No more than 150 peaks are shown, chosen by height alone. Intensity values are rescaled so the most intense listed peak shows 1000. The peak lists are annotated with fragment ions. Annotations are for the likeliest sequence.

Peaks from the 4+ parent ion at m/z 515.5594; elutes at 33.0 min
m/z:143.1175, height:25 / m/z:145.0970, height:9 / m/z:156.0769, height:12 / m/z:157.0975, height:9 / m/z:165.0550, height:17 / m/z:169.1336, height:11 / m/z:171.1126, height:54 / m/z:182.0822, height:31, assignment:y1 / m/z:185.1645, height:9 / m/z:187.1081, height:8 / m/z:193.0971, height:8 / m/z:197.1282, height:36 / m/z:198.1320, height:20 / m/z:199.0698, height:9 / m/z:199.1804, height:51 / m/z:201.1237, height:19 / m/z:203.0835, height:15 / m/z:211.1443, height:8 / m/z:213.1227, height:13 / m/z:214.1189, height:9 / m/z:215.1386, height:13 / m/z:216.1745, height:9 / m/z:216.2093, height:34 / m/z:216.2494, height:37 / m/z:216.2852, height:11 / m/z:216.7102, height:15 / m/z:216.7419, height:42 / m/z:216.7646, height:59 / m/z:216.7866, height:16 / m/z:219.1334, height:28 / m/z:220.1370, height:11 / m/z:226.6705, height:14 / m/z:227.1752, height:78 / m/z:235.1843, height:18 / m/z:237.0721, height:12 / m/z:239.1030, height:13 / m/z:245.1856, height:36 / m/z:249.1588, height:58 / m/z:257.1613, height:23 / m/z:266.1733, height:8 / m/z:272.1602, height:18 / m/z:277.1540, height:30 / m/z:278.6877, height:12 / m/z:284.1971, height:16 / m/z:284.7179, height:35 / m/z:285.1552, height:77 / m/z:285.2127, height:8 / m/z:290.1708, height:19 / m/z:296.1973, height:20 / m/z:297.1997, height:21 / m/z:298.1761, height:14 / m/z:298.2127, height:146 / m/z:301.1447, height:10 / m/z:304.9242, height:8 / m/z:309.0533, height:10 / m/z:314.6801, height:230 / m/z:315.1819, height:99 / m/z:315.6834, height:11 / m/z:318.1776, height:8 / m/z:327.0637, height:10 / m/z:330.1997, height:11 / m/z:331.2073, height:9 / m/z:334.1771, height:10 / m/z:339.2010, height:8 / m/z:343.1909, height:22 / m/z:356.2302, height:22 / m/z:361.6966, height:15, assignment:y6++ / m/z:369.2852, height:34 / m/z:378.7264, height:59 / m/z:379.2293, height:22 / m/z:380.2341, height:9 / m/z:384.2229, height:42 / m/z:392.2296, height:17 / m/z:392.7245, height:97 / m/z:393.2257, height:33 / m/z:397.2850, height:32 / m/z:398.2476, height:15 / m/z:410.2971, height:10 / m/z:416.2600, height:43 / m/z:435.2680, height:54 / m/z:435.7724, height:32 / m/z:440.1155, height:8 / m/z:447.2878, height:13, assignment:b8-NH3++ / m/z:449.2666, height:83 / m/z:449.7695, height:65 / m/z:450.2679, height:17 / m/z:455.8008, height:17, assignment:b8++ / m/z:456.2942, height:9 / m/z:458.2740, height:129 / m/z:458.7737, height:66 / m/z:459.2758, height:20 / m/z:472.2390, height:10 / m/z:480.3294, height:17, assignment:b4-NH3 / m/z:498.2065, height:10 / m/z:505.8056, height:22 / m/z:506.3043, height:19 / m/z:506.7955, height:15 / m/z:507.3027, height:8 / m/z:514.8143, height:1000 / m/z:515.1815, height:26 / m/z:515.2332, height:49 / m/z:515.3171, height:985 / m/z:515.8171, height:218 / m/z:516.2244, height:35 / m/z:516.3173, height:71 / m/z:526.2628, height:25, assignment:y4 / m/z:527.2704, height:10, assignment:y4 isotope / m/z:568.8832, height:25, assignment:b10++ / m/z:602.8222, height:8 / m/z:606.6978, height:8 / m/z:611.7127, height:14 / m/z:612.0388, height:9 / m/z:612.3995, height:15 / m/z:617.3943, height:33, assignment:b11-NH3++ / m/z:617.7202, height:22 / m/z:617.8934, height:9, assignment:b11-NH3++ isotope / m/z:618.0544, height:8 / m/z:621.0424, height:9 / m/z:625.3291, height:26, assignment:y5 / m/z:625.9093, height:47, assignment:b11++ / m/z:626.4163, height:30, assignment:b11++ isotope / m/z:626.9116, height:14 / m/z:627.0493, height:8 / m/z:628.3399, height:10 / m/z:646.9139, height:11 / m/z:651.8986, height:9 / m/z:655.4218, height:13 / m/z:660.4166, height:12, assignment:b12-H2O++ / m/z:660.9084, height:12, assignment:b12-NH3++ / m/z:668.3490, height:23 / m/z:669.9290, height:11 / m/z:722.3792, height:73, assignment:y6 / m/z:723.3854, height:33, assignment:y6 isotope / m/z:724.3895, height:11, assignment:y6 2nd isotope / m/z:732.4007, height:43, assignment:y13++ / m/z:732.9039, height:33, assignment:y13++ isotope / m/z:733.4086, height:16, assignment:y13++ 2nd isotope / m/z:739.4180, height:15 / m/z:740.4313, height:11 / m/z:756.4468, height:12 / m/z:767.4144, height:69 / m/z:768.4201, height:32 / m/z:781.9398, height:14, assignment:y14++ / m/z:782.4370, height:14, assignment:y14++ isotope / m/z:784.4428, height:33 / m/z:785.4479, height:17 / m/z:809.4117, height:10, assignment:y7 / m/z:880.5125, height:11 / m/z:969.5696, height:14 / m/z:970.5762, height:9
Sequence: KRLVVGTRIINSPVRSTY [strong, 90%]
Modifications: none | Elemental formula: C91H159N29O25 | Theoretical neutral mass: 2058.2062 Da | Precursor error: +1.1 ppm | Intensity explained: 9% | Cleavages seen: 9 of 17 | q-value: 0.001 | Protein match: Uncharacterized protein (HERILL_LOCUS12711, A0A7R8YYK9) | Protein's organism: Hermetia illucens | Order not shown by the fragments: K1-V4, G6-R8, R15-T17

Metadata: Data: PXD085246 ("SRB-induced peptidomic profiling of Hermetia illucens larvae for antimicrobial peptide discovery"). Sample from Hermetia illucens. Conditions of this sample: material: whole larvae; time: fifth-instar larvae, 24 h after challenge; treatment: untreated control; extract: 8 M urea lysate, ultrafiltration filtrate (peptides). Enzyme: none (no digestion step). Mass spectrometer: Q Exactive HF-X. Fragmentation method: HCD.